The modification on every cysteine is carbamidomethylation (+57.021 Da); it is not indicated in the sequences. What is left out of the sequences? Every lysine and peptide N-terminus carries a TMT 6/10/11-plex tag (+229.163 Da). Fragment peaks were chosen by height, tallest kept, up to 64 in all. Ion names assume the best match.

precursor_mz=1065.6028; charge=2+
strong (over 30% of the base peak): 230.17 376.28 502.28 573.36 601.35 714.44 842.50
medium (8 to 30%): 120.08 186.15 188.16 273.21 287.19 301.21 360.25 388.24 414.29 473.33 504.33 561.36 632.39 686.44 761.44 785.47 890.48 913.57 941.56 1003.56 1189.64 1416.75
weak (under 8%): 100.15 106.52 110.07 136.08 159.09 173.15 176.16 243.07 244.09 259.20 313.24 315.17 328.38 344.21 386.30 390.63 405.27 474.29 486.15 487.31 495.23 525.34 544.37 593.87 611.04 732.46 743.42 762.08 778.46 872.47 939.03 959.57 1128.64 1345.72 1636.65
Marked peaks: 230.17 intact tag | 601.35 b4 | 502.28 b3 | 573.36 a4 | 376.28 y1 | 714.44 b5 | 842.50 b7 | 561.36 y3 | 632.39 y4 | 941.56 b8 | 785.47 b6 | 388.24 b2 | 913.57 a8 | 686.44 a5 | 1003.56 y7 | 287.19 b1 | 890.48 y6 | 1189.64 y8 | 761.44 y5 | 360.25 a2 | 504.33 y2 | 159.09 W immonium | 474.29 a3 | 259.20 a1 | 743.42 y5-H2O | 872.47 y6-H2O | 487.31 y2-NH3 | 315.17 int(TNV)
Peptide call: GTNVIAGVWLEEAGQK
How sure: almost certain, 99%
Runners-up: nothing close
Elemental formula: C90[13C]8H158N22[15N]2O28 | Monoisotopic mass: 2129.1886 Da | Precursor mass error: +1.1 ppm | Intensity explained: 78% | Neutral mass: 2129.191 Da | Order not shown by the fragments: none

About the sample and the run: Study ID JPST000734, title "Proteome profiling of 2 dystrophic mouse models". Sample organism: Mus musculus. Experimental condition: strain: C57BL/6 background; material: tibialis anterior muscle; health: mixed: healthy and Duchenne muscular dystrophy models; time: 80 weeks of age; multiplexed genotypes: wild type, mdx, mdx52 (3 mice each); fraction: IEF fraction 57. The proteins had been digested by trypsin. Measured on Q Exactive (HCD).